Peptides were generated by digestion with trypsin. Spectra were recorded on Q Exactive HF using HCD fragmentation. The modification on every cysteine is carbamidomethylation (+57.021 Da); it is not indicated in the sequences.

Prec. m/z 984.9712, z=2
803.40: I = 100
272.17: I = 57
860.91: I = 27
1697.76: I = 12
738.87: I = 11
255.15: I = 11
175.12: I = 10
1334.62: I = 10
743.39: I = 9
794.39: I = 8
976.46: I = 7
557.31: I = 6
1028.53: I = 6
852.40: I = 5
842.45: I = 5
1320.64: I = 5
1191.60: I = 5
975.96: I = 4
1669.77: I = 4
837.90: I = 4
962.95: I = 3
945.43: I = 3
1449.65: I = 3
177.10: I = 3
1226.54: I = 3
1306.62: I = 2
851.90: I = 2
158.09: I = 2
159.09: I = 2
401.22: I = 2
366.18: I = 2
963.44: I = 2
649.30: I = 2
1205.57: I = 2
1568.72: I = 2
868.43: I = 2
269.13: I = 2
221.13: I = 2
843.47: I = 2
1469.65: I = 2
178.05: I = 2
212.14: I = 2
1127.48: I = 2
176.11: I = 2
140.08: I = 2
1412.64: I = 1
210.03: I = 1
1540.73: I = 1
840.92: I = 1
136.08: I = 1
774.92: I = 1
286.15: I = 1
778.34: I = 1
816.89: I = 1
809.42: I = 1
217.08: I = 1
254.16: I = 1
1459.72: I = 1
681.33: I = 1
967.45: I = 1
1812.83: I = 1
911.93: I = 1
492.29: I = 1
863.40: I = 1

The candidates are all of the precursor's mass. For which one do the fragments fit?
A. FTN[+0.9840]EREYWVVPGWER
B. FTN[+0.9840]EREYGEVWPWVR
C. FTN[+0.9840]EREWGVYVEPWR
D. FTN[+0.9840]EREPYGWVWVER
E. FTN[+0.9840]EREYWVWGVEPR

Answer: E (FTN[+0.9840]EREYWVWGVEPR).

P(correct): 99%
What each peak is:
y12++: 803.40
y2+: 272.17
y13++: 860.91
b13+: 1697.76
y11++: 738.87
y2-NH3+: 255.15
y1+: 175.12
y6+: 743.39
y12-H2O++: 794.39
precursor-NH3++: 976.46
y5+: 557.31
y8+: 1028.53
y13-NH3++: 852.40
y7+: 842.45
y10+: 1320.64
y9+: 1191.60
precursor-H2O++: 975.96
a13+: 1669.77
b9+: 1226.54
y13-H2O++: 851.90
y1-NH3+: 158.09
immonium W: 159.09
y3+: 401.22
b5+: 649.30
b12+: 1568.72
a2+: 221.13
b11+: 1469.65
b8+: 1127.48
b10+: 1412.64
a12+: 1540.73
immonium Y: 136.08
int ER: 286.15
b6+: 778.34
int TN[+0.9840]: 217.08
y2-H2O+: 254.16
y11-NH3+: 1459.72